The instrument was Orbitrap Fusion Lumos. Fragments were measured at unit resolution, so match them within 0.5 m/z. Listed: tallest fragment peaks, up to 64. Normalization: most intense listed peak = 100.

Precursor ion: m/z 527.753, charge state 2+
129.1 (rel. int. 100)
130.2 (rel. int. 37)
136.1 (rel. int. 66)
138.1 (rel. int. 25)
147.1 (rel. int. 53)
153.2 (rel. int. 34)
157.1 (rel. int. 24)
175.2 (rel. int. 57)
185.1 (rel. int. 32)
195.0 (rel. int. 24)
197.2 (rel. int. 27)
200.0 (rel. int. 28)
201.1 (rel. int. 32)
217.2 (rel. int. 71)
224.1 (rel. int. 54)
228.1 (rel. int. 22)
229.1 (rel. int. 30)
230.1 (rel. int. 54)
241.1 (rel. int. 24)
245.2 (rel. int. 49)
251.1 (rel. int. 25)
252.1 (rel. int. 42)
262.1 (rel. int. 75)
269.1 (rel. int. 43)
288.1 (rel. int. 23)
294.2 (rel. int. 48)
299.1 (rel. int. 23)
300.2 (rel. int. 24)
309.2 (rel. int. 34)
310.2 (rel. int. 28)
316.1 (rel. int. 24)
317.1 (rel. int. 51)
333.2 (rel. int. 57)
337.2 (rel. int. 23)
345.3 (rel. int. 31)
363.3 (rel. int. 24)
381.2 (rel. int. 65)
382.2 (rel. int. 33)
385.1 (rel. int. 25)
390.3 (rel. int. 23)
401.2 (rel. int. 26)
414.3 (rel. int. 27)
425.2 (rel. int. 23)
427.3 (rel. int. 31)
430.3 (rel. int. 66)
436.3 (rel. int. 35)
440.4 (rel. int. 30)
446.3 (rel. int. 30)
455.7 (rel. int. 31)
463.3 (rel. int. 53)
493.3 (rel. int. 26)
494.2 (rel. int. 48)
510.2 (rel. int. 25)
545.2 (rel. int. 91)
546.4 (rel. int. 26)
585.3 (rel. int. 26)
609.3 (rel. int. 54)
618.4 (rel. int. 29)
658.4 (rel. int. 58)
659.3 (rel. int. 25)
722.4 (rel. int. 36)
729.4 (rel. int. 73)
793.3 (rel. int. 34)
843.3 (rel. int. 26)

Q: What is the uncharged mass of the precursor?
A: Computed: 1053.491 Da. Method: (m/z − 1.00728) × 2.

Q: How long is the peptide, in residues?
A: It contains 9 residues.

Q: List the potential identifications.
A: M[Oxidation]NALDLSM[Oxidation]K - high

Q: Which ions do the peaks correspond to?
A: 129.1 -> y1-H2O | 262.1 -> b2 | 381.2 -> y3 | 333.2 -> b3 | 609.3 -> y5 | 147.1 -> y1 | 294.2 -> y2 | 494.2 -> y4 | 722.4 -> y6 | 793.3 -> y7 | 446.3 -> b4 | 316.1 -> b3-NH3 | 363.3 -> y3-H2O

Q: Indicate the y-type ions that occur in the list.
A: y1, y2, y3, y4, y5, y6 and y7.

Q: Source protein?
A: Heme oxygenase 2 (Hmox2, P23711), residues 205 to 213.

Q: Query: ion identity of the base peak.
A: The peak at m/z 129.1 is the ion y1-H2O, which here means the last residue (K), charge 1+ after loss of water.

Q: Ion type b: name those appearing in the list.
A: b2, b3 and b4.